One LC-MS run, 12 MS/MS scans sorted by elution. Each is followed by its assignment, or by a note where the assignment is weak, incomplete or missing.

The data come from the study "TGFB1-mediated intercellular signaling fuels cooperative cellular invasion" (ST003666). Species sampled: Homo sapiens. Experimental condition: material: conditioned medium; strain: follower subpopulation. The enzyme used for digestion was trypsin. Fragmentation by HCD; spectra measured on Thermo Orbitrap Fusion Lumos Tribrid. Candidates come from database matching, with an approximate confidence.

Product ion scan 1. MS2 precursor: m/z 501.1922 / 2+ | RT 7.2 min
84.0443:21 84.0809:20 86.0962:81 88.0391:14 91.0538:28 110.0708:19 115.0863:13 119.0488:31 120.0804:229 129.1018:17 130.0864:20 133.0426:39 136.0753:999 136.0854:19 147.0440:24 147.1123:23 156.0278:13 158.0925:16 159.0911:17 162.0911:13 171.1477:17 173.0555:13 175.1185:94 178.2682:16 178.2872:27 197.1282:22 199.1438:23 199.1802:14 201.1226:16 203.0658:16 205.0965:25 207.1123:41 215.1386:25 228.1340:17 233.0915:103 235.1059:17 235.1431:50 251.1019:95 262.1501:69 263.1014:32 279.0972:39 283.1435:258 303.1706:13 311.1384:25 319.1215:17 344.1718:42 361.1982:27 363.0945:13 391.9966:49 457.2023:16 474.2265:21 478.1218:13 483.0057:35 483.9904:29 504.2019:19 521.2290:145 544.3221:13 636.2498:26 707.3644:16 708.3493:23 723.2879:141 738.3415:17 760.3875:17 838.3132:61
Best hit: YDSDC[+57.0215]WR (99%)
Molecular formula: C42H56N12O15S
Bond coverage: 6 of 6
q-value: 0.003
Taxon: Homo sapiens
Measured neutral mass: 1000.370 Da
Residues the ladder does not order: none
Ion assignments: {"immonium D": 88.0391, "immonium C(cam)": 133.0426, "immonium Y": 136.0753, "y1-NH3": 158.0925, "immonium W": 159.0911, "y1": 175.1185, "internal DS": 203.0658, "a2": 251.1019, "b2": 279.0972, "y2-NH3": 344.1718, "y2": 361.1982, "internal SDC[+57.0215]": 363.0945, "internal DSDC[+57.0215]": 478.1218, "y3-NH3": 504.2019, "y3": 521.2290, "y4": 636.2498, "y5": 723.2879, "y6": 838.3132}

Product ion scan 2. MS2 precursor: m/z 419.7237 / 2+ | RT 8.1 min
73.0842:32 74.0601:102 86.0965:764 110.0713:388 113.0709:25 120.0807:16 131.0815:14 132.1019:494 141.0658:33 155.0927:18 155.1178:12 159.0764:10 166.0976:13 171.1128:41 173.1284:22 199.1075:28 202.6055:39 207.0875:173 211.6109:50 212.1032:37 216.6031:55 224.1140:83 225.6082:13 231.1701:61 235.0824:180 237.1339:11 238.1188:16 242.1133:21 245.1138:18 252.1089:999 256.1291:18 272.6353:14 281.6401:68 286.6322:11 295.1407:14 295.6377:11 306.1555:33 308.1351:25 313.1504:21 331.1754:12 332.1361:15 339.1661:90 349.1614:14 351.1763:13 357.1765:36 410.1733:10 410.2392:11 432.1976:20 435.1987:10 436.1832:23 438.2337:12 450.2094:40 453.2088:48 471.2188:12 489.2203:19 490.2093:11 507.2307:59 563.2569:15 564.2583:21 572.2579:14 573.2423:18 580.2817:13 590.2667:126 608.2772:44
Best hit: HNPTGTVL (98%)
Molecular formula: C36H59N11O12
Bond coverage: 6 of 7
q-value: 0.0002
Taxon: Homo sapiens
Measured neutral mass: 837.433 Da
Residues the ladder does not order: H1-N2
Ion assignments: {"immonium T": 74.0601, "immonium L/I": 86.0965, "immonium H": 110.0713, "internal TG-CO": 131.0815, "y1": 132.1019, "internal TG-H2O": 141.0658, "internal TG": 159.0764, "internal PT-CO": 171.1128, "internal PT": 199.1075, "internal NP": 212.1032, "b4-H2O++": 216.6031, "a2": 224.1140, "b4++": 225.6082, "y2": 231.1701, "b2-NH3": 235.0824, "internal PTG-H2O": 238.1188, "b5-H2O++": 245.1138, "b2": 252.1089, "internal PTG": 256.1291, "internal NPT-H2O": 295.1407, "b6-H2O++": 295.6377, "internal NPT": 313.1504, "b3-NH3": 332.1361, "b3": 349.1614, "internal PTGT": 357.1765, "b4-H2O": 432.1976, "b4": 450.2094, "b5-H2O": 489.2203, "b5-NH3": 490.2093, "b5": 507.2307, "a6": 580.2817, "b6-H2O": 590.2667, "b6": 608.2772}

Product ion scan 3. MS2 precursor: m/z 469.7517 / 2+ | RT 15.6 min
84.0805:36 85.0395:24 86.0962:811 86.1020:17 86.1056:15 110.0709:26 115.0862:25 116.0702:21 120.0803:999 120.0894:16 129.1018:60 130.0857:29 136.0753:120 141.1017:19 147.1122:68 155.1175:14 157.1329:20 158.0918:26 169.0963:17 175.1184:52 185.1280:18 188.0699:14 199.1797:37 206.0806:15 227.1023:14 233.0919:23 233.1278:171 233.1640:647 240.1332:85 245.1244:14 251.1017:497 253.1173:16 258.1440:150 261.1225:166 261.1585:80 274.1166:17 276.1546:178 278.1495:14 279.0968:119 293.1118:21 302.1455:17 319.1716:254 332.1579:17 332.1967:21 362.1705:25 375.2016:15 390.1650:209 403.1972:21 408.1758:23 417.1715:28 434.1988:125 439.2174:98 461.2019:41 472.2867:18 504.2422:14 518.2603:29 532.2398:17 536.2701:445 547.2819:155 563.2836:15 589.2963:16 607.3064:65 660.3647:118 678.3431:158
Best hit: FIAAPYEK (99%)
Molecular formula: C46H67N9O12
Bond coverage: 6 of 7
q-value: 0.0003
Taxon: Homo sapiens
Measured neutral mass: 937.489 Da
Residues the ladder does not order: F1-I2
Ion assignments: {"immonium K-NH3": 84.0805, "immonium L/I": 86.0962, "immonium F": 120.0803, "y1-H2O": 129.1018, "y1-NH3": 130.0857, "immonium Y": 136.0753, "internal AP-CO": 141.1017, "y1": 147.1122, "internal IA-CO": 157.1329, "internal AP": 169.0963, "internal IA": 185.1280, "internal PY-CO": 233.1278, "a2": 233.1640, "internal AAP": 240.1332, "y2-H2O": 258.1440, "internal PY": 261.1225, "b2": 261.1585, "y2": 276.1546, "internal YE": 293.1118, "internal APY": 332.1579, "b3": 332.1967, "internal PYE": 390.1650, "internal AAPY": 403.1972, "y3": 439.2174, "internal APYE": 461.2019, "y4-H2O": 518.2603, "y4": 536.2701, "y5-H2O": 589.2963, "y5": 607.3064, "y6": 678.3431}

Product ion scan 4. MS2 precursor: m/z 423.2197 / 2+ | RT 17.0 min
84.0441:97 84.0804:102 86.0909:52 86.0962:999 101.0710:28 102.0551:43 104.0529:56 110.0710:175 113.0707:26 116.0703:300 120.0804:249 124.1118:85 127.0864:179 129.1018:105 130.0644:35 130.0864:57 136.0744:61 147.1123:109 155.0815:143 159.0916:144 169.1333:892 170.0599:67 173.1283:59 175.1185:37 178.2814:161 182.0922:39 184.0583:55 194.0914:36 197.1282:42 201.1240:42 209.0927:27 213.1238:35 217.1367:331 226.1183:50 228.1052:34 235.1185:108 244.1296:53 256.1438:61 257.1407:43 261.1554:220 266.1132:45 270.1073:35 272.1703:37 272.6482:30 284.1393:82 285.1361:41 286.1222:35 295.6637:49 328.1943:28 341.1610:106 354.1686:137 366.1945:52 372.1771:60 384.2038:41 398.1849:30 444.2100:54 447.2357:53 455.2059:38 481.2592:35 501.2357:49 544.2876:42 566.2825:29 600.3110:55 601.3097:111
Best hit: LMGPWNK (80%)
Measured neutral mass: 844.425 Da
Ion assignments: {"immonium K-NH3": 84.0804, "immonium L/I": 86.0962, "immonium M": 104.0529, "y1-H2O": 129.1018, "y1-NH3": 130.0864, "y1": 147.1123, "immonium W": 159.0916, "a2": 217.1367, "y2-NH3": 244.1296, "y2": 261.1554, "y4++": 272.6482, "b3-H2O": 284.1393, "internal MGP": 286.1222, "internal GPW": 341.1610, "internal PWN": 398.1849, "y3": 447.2357, "internal GPWN": 455.2059, "y4": 544.2876, "y5": 601.3097}

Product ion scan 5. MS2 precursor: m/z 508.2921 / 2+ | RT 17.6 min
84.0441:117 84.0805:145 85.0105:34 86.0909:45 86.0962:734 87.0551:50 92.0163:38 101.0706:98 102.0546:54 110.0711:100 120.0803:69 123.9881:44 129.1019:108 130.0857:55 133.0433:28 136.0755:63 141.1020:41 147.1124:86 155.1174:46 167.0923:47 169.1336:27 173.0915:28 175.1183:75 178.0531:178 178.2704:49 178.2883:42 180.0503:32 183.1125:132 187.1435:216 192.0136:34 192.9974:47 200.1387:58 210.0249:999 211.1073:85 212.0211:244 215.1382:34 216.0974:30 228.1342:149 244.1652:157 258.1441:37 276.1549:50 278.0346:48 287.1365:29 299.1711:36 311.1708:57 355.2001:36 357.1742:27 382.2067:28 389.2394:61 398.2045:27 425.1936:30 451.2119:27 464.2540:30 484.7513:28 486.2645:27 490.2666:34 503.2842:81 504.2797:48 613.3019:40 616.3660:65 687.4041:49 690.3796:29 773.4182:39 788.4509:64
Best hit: LNTALNLEK (99%)
Molecular formula: C44H78N12O15
Bond coverage: 7 of 8
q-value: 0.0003
Taxon: Homo sapiens
Measured neutral mass: 1014.570 Da
Residues the ladder does not order: L1-N2
Ion assignments: {"immonium E-H2O": 84.0441, "immonium K-NH3": 84.0805, "immonium L/I": 86.0962, "immonium N": 87.0551, "immonium E": 102.0546, "y1-H2O": 129.1019, "y1-NH3": 130.0857, "y1": 147.1124, "a2": 200.1387, "b2-NH3": 211.1073, "b2": 228.1342, "y2-H2O": 258.1441, "y2": 276.1549, "internal NTA": 287.1365, "internal ALN": 299.1711, "b3-H2O": 311.1708, "internal NLE": 357.1742, "b4-H2O": 382.2067, "y3": 389.2394, "y4": 503.2842, "y5": 616.3660, "y6": 687.4041, "y7": 788.4509}

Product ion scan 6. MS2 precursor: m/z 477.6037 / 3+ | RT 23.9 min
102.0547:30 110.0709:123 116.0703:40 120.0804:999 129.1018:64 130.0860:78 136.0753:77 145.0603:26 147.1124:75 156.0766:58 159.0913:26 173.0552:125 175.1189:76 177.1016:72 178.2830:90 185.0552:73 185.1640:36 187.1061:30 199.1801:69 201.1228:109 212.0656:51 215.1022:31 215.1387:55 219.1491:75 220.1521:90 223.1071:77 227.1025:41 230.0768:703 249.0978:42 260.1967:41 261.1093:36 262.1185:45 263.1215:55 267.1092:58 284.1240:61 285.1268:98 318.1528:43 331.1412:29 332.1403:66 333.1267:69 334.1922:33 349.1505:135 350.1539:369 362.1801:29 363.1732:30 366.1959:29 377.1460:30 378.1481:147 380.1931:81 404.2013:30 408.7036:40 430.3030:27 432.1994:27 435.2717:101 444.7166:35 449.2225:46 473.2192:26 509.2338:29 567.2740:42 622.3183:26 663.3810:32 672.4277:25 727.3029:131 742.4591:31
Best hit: IEHELHELGLLK (90%)
Molecular formula: C65H107N17O19
Bond coverage: 8 of 11
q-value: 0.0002
Taxon: Homo sapiens
Measured neutral mass: 1429.789 Da
Residues the ladder does not order: I1-H3, G9-L10
Ion assignments: {"immonium E": 102.0547, "immonium H": 110.0709, "y1-H2O": 129.1018, "y1-NH3": 130.0860, "y1": 147.1124, "a2": 215.1387, "y2": 260.1967, "b3-H2O": 362.1801, "b3": 380.1931, "y4": 430.3030, "b7++": 444.7166, "b4": 509.2338, "b5": 622.3183, "y6": 672.4277}

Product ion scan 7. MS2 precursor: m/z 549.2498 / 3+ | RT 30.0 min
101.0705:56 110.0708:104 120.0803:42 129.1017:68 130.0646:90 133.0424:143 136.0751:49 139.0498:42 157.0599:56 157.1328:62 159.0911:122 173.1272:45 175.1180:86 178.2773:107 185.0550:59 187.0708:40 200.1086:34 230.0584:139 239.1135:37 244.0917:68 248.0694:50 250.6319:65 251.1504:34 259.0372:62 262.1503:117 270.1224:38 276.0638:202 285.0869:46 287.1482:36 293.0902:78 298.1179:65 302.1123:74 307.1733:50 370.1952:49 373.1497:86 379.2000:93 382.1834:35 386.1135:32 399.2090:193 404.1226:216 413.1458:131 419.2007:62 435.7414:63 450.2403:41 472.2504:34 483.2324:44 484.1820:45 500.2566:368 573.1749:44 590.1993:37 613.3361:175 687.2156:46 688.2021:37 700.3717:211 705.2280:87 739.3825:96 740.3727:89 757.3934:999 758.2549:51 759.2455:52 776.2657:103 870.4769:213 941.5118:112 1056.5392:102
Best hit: C[+57.0215]DQWDALGSLTHSR (99%)
Molecular formula: C68H104N22O24S
Bond coverage: 12 of 13
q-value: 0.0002
Taxon: Homo sapiens
Measured neutral mass: 1644.728 Da
Residues the ladder does not order: C1-D2
Ion assignments: {"immonium Q": 101.0705, "immonium H": 110.0708, "a1": 133.0424, "immonium W": 159.0911, "y1": 175.1180, "internal DA": 187.0708, "y3++": 200.1086, "internal TH": 239.1135, "internal DQ": 244.0917, "a2": 248.0694, "y4++": 250.6319, "y2": 262.1503, "b2": 276.0638, "internal WD": 302.1123, "y5++": 307.1733, "y7-H2O++": 370.1952, "internal WDA": 373.1497, "y7++": 379.2000, "y3-NH3": 382.1834, "b3-H2O": 386.1135, "y3": 399.2090, "b3": 404.1226, "y8++": 435.7414, "y4-NH3": 483.2324, "y4": 500.2566, "b4-NH3": 573.1749, "b4": 590.1993, "y5": 613.3361, "b5-H2O": 687.2156, "b5-NH3": 688.2021, "y6": 700.3717, "b5": 705.2280, "y7-H2O": 739.3825, "y7-NH3": 740.3727, "y7": 757.3934, "b6-H2O": 758.2549, "b6-NH3": 759.2455, "b6": 776.2657, "y8": 870.4769, "y9": 941.5118, "y10": 1056.5392}

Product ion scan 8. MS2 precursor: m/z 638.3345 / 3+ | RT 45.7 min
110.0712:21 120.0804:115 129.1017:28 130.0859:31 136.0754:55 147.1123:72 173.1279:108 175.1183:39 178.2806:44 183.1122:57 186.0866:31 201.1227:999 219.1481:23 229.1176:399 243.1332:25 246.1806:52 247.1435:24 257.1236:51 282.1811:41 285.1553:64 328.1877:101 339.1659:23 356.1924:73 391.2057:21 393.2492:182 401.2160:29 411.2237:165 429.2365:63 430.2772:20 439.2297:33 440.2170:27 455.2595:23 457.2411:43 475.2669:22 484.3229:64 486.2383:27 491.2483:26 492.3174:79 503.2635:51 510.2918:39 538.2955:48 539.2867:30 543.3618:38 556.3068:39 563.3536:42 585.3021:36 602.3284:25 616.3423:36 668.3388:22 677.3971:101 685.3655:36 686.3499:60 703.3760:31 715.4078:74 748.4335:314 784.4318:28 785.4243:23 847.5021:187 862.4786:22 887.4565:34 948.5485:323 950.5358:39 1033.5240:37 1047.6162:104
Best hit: YPVGHPVDVSFGDLLAAR (75%)
Measured neutral mass: 1911.982 Da
Ion assignments: {"immonium H": 110.0712, "immonium F": 120.0804, "immonium Y": 136.0754, "y1": 175.1183, "y4": 430.2772, "y5": 543.3618, "y7": 715.4078, "y8": 862.4786}

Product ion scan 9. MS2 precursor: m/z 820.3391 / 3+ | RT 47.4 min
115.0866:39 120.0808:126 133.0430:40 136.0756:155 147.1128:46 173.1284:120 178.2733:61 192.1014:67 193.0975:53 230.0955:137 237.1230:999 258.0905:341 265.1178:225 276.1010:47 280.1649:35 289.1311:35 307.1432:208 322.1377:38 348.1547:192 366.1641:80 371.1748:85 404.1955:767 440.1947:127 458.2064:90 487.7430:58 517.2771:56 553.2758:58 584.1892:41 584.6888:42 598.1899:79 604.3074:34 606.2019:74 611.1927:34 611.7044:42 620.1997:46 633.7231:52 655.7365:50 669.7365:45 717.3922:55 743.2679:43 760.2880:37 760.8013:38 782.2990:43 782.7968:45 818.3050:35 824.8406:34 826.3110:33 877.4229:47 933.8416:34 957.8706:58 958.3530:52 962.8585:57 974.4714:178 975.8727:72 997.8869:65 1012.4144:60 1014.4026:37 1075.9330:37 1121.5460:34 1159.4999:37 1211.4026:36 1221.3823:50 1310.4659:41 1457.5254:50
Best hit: TYTVGC[+57.0215]EEC[+57.0215]TVFPC[+57.0215]LSIPC[+57.0215]K and a calcium ion in place of two protons (+37.947 Da), position not fixed by the fragments (90%)
Taxon: Homo sapiens
Measured neutral mass: 2457.995 Da
Ion assignments: {"immonium F": 120.0808, "immonium C(cam)": 133.0430, "immonium Y": 136.0756, "y1": 147.1128, "internal PC[+57.0215]-CO": 230.0955, "a2": 237.1230, "internal PC[+57.0215]": 258.0905, "b2": 265.1178, "y2-H2O": 289.1311, "y2": 307.1432, "b3-H2O": 348.1547, "b3": 366.1641, "internal PC[+57.0215]L": 371.1748, "y3": 404.1955, "internal PC[+57.0215]LS": 458.2064, "y8++": 487.7430, "y4": 517.2771, "y5": 604.3074, "y6": 717.3922, "y13++": 824.8406, "y7": 877.4229, "y8": 974.4714, "y16++": 997.8869, "y9": 1121.5460, "b10-H2O": 1221.3823}

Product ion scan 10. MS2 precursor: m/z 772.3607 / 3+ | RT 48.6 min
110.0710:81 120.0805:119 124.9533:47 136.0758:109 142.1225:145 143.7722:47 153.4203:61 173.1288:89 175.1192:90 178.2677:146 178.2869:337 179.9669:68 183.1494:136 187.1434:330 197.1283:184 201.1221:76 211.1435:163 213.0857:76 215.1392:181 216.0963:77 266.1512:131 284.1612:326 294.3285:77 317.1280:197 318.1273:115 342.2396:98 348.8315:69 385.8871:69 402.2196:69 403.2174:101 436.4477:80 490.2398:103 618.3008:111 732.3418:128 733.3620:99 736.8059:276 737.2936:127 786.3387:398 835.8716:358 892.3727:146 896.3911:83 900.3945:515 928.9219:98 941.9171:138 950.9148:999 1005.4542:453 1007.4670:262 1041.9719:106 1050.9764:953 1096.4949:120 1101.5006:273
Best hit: ITSLTEVVC[+57.0215]GLDLC[+57.0215]NQGNSGR, carrying a sodium ion in place of a proton (+21.982 Da) at an undetermined site (90%)
Taxon: Homo sapiens
Measured neutral mass: 2314.060 Da
Ion assignments: {"internal SL-CO": 173.1288, "y1": 175.1192, "a2": 187.1434, "b2-H2O": 197.1283, "internal SL": 201.1221, "b2": 215.1392, "b3-H2O": 284.1612, "internal VC[+57.0215]G": 317.1280, "internal TSLT": 403.2174, "y5": 490.2398, "y6": 618.3008, "y7": 732.3418, "y13++": 736.8059, "y14++": 786.3387, "y15++": 835.8716, "y8": 892.3727, "y16++": 900.3945, "y17-H2O++": 941.9171, "y17++": 950.9148, "y9": 1005.4542, "y18++": 1007.4670, "y19-H2O++": 1041.9719, "y19++": 1050.9764, "y20++": 1101.5006}

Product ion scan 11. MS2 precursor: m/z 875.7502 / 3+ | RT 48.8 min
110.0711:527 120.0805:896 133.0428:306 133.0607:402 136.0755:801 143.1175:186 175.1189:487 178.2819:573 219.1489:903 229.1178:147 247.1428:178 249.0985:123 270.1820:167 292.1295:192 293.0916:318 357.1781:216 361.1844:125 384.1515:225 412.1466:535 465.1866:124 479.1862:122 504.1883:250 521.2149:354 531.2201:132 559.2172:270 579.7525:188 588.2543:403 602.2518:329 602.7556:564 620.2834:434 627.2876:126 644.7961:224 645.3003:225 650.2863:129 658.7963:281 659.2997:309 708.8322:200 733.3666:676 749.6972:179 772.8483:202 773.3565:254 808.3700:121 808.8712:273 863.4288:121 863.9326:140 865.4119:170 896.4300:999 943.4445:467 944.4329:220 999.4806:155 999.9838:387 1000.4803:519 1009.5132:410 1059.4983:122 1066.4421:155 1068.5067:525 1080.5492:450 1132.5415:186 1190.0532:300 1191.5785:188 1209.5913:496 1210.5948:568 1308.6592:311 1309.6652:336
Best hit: ENLVEQSIPSNAC[+57.0215]SSLEVEAAISR, carrying a sodium ion in place of a proton (+21.982 Da) at an undetermined site (25%)
Measured neutral mass: 2624.229 Da
Ion assignments: {"immonium C(cam)": 133.0428, "y1": 175.1189, "b3": 357.1781, "y15++": 808.3700, "y8": 896.4300, "y9": 1009.5132, "y22++": 1191.5785}

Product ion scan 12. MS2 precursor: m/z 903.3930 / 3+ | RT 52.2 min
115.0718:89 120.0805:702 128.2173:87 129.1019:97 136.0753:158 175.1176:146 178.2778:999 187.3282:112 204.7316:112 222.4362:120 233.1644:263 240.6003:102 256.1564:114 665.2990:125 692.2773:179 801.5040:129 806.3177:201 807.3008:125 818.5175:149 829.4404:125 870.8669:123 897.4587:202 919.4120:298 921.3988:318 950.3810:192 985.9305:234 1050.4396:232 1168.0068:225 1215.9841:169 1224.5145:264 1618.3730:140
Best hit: FLNSFEELQAEEC[+57.0215]GILNGC[+57.0215]ENGR with a sodium ion in place of a proton (+21.982 Da); the site is not settled (40%)
Measured neutral mass: 2707.157 Da
Ion assignments: {"immonium F": 120.0805, "y1": 175.1176, "a2": 233.1644, "y6": 692.2773, "y7": 806.3177, "y8": 919.4120, "y16++": 921.3988, "y17++": 985.9305, "y18++": 1050.4396, "y21-NH3++": 1215.9841, "y21++": 1224.5145}